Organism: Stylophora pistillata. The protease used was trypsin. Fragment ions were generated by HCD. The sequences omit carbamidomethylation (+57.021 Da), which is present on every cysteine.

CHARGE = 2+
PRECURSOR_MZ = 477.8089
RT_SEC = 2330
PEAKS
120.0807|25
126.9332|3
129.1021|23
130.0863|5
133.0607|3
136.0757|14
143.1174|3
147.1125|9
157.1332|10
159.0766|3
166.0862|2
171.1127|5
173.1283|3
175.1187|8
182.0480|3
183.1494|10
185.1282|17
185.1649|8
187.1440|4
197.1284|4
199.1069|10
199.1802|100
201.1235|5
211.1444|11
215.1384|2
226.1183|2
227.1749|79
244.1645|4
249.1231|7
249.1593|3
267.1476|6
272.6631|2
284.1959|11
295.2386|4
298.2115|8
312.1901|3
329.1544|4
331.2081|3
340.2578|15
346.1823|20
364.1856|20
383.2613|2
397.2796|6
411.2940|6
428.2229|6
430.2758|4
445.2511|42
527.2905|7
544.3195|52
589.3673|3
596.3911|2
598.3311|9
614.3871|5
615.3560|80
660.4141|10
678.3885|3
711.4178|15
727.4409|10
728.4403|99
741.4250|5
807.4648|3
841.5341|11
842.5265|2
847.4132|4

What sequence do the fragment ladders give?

Given a precursor m/z of 477.8089 and a charge of 2+, the neutral mass equals 953.603 Da.

Series: y; read from: C-terminus; start: water plus a proton (19.018):
y1 133.0607: +114.0429 = N
y3 346.1823: +213.1216 = a gap (could be G + R, or N + V, in either order)
y4 445.2511: +99.0688 = V
y5 544.3195: +99.0684 = V
y6 615.3560: +71.0365 = A
y7 728.4403: +113.0843 = L/I
From the final y ion to the full peptide (MH+): 226.17 = tentatively L/I + L/I

The b series is read from the N-terminus and starts from a proton (1.007):
b2 227.1749: +226.1676 = tentatively L/I + L/I
b3 340.2578: +113.0829 = L/I
b4 411.2940: +71.0362 = A

Partial sequence: [226.1676]LAVV[213.1216]N. Any L could be I.

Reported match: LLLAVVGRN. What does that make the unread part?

The gap of 226.1676 is LL, calculated 226.168.
The gap of 213.1216 is GR, calculated 213.123.
Peptide mass: 953.602 Da (calculated).

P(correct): 99%
Peak labels: y1 133.0607 | internal-AV-CO 143.1174 | internal-LA-CO 157.1332 | internal-AV 171.1127 | internal-LA 185.1282 | a2 199.1802 | b2 227.1749 | y5++ 272.6631 | internal-LAV 284.1959 | internal-LLA 298.2115 | y3-NH3 329.1544 | b3 340.2578 | y3 346.1823 | internal-LAVV 383.2613 | internal-LLAV 397.2796 | b4 411.2940 | y4-NH3 428.2229 | y4 445.2511 | y5-NH3 527.2905 | y5 544.3195 | y6-NH3 598.3311 | y6 615.3560 | y7-NH3 711.4178 | y7 728.4403